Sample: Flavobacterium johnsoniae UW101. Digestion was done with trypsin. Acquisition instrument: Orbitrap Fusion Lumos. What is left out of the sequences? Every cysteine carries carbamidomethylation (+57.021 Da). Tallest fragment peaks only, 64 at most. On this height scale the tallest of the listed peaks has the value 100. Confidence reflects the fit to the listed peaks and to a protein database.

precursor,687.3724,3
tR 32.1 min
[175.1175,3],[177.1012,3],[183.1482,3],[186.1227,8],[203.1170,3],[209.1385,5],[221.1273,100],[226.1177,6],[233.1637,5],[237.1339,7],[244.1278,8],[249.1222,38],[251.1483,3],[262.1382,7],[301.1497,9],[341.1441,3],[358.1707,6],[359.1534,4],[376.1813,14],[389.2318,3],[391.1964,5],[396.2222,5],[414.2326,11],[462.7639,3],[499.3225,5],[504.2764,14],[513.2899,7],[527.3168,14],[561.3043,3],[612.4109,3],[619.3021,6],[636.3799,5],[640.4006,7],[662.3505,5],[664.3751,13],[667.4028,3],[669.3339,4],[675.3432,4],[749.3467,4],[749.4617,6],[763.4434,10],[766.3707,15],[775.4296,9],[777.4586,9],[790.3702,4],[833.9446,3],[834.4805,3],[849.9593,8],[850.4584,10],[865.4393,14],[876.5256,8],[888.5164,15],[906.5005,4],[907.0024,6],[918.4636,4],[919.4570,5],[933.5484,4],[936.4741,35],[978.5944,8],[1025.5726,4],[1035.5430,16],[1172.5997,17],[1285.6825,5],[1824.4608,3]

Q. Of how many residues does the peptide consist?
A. Its length is 18 residues.

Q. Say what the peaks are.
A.
  186.12 internal-GK
  209.14 internal-HV-CO
  221.13 a2
  237.13 internal-HV
  244.13 y2-H2O
  249.12 b2
  251.15 internal-IH
  262.14 y2
  301.15 y5-H2O++
  358.17 y3-H2O
  359.15 y3-NH3
  376.18 y3
  391.20 internal-FDK
  414.23 internal-IGKD
  504.28 y4
  513.29 b9++
  619.30 y5
  662.35 b6
  749.35 y6-NH3
  766.37 y6
  775.43 b7
  849.96 y15++
  850.46 y15++ M+1
  865.44 y7
  888.52 b8
  906.50 y16++
  907.00 y16++ M+1
  918.46 y8-H2O
  919.46 y8-NH3
  936.47 y8
  1025.57 b9
  1035.54 y9
  1172.60 y10
  1285.68 y11

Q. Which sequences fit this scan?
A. TFIGKDIIHVAVFDKNDK (confident)

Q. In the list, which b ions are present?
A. b2, b6, b7, b8 and b9.

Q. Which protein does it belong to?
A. DNA topoisomerase (ATP-hydrolyzing) (Fjoh_2475, A5FH14), residues 579 to 596.

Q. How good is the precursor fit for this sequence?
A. Referenced to the computed m/z of 687.3774, the error is -7.2 ppm.